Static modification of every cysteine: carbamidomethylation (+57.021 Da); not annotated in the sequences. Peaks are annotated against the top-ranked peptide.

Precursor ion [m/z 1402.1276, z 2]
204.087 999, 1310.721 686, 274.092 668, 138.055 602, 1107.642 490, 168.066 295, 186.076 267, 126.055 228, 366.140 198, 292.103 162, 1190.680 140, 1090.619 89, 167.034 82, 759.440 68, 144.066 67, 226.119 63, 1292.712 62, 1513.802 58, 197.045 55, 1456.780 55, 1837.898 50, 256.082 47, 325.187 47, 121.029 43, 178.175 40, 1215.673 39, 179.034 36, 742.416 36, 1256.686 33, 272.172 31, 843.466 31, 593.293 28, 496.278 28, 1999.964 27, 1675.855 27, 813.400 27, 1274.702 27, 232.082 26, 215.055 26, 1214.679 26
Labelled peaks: y(4) (496.278); b(7) (759.440); y(5)-NH3 (593.293); b(7)-NH3 (742.416); b(8)-NH3 (843.466); HexNAc fragment (138.055); HexNAc fragment (144.066); HexNAc-2H2O (168.066); HexNAc-H2O (186.076); HexNAc (204.087); NeuAc-H2O (274.092); NeuAc (292.103); HexHexNAc (366.140); Y0 (1107.642); Y1 (1310.721); Y1+Fuc (1456.780); Y2 (1513.802); Y3 (1675.855); Y4 (1837.898); Y5 (1999.964)
Sequence: VLTLAN[+1694.6027]FTTK at M+1 [90%]
PTMs: an N-glycan of composition HexNAc3Hex4Fuc1NeuAc1 on N6
Calculated monoisotopic mass: 2801.2363 Da
Cleavages seen: 2 of 9
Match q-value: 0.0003
Order taken from the database: V1-N6, T8-K10

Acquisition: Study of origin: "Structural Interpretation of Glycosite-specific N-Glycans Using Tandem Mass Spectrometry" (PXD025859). Recorded for this sample: organism: Mus musculus; material: brain; treatment: hexosaminidase. The peptides come from proteins digested with trypsin. Instrument used: Orbitrap Fusion Lumos. Fragmentation used: HCD.